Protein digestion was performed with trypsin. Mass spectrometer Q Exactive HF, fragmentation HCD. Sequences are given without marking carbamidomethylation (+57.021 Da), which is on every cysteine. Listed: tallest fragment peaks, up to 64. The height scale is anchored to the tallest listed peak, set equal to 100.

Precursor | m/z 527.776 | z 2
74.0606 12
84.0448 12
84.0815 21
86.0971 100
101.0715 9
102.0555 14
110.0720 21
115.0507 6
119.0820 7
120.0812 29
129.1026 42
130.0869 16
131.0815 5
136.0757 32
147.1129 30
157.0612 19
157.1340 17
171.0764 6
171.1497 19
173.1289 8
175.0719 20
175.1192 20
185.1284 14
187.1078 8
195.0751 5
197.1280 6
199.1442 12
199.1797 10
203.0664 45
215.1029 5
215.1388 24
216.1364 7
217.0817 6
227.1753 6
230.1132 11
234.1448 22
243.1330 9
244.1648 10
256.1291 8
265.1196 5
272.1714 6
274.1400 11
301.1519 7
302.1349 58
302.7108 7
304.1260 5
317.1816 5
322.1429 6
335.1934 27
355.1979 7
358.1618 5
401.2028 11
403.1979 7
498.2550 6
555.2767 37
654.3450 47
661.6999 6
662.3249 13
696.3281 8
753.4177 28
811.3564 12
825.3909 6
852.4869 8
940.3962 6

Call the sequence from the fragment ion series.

The 2+ precursor ion, m/z 527.776, has neutral mass 1053.537 Da.

The y series goes from the C-terminus, and its starting value is water plus a proton (19.018):
y1 147.1129: +128.0951 = K
y2 234.1448: +87.0319 = S
y3 335.1934: +101.0486 = T
y4 498.2550: +163.0616 = Y
y5 555.2767: +57.0217 = G
y6 654.3450: +99.0683 = V
y7 753.4177: +99.0727 = V
y8 852.4869: +99.0692 = V
Between the last y ion and the whole peptide (MH+): 202.06 = possibly A + M, or D + S (order not shown)

The b ladder begins at 1.007 (a proton) and is read from the N-terminus:
b2 203.0664: +202.0591 = possibly A + M, or D + S (order not shown)
b3 302.1349: +99.0685 = V
b4 401.2028: +99.0679 = V

Putting the steps together: <202.0591>VVVGYTSK. This is not a full sequence.

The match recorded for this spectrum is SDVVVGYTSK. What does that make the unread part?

The gap of 202.0591 is SD, calculated 202.059.
Its calculated mass is 1053.534 Da, and the precursor gives 1053.537.

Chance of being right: 0.99
Peak annotations: 74.0606 (imm(T)) | 84.0815 (imm(K-NH3)) | 129.1026 (y1-H2O) | 130.0869 (y1-NH3) | 136.0757 (imm(Y)) | 147.1129 (y1) | 171.1497 (internal VV-CO) | 175.0719 (a2) | 187.1078 (internal DV-CO) | 199.1442 (internal VV) | 203.0664 (b2) | 215.1029 (internal DV) | 216.1364 (y2-H2O) | 234.1448 (y2) | 265.1196 (internal YT) | 274.1400 (a3) | 302.1349 (b3) | 317.1816 (y3-H2O) | 335.1934 (y3) | 401.2028 (b4) | 498.2550 (y4) | 555.2767 (y5) | 654.3450 (y6) | 753.4177 (y7) | 852.4869 (y8)